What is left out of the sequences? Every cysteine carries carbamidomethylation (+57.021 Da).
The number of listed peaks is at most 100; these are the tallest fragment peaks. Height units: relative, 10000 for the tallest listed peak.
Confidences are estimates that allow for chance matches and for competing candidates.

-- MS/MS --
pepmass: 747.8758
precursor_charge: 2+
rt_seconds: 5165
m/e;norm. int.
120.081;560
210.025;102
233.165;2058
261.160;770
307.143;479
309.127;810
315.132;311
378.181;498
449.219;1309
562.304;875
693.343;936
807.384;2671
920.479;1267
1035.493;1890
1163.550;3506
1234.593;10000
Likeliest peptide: FIAGADINMLAACK
Estimated probability: 0.99
Modified residues: only the fixed ones | Error: -0.0 ppm | Source protein: Trifunctional enzyme subunit alpha, mitochondrial (HADHA, P40939) | Location: 98-111 | Organism: Homo sapiens | Order not fixed by the main ion series: F1-I2, G4-A5, C13-K14
Marked peaks: 307.143 y2, 378.181 y3, 449.219 y4, 562.304 y5, 693.343 y6, 807.384 y7, 920.479 y8, 1035.493 y9, 1163.550 y11, 1234.593 y12, 261.160 b2, 233.165 a2, 315.132 int(AGAD), 120.081 imm F

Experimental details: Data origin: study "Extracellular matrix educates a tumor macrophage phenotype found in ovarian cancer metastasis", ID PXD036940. The sample under study is from Homo sapiens. Sample conditions: clinical group: ovarian cancer metastasis; extract: ECM enrichment, urea solubilization, trypsin digest. Proteins were proteolysed with trypsin. The measurements were made on Q Exactive.